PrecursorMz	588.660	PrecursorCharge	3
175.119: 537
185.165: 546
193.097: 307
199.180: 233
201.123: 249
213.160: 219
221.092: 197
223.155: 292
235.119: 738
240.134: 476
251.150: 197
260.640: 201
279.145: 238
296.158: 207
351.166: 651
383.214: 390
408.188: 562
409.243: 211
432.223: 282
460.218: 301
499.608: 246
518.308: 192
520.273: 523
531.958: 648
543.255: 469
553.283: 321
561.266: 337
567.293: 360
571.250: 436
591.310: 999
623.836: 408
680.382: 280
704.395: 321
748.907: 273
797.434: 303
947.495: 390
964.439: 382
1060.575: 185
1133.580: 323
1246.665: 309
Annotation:
* 175.119 = y1
* 383.214 = y3
* 520.273 = y4
* 260.640 = y4++
* 591.310 = y5
* 296.158 = y5++
* 704.395 = y6
* 409.243 = y7++
* 1133.580 = y11
* 567.293 = y11++
* 1246.665 = y12
* 623.836 = y12++
* 680.382 = y13++
* 748.907 = y14++
* 499.608 = y14+++
* 797.434 = y15++
* 531.958 = y15+++
* 518.308 = b4
* 947.495 = b9
* 1060.575 = b10
* 223.155 = internal-HI-CO
* 235.119 = internal-PH
* 251.150 = internal-HI
Sequence: [Carbamidomethyl]-LPHIIGGSDLIAHHAR 70%; else LPH[Carbamidomethyl]IIGGSDLIAHHAR 5%

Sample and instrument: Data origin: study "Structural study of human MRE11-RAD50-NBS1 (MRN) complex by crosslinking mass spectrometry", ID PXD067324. Derived from Homo sapiens. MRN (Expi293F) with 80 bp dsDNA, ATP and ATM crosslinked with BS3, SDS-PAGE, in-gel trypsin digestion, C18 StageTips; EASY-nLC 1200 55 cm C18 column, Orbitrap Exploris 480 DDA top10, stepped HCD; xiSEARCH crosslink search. Conditions of this sample: material: purified recombinant MRN complex with ATM and DNA; strain: Expi293F (expression host); treatment: BS3 crosslinking with 80 bp dsDNA, ATP and ATM; extract: in-gel trypsin digest. Cleavage enzyme: trypsin. Instrument | Orbitrap Exploris 480. These are deconvoluted peaks, so an ion of higher charge, the precursor included, can appear at its 1+ m/z.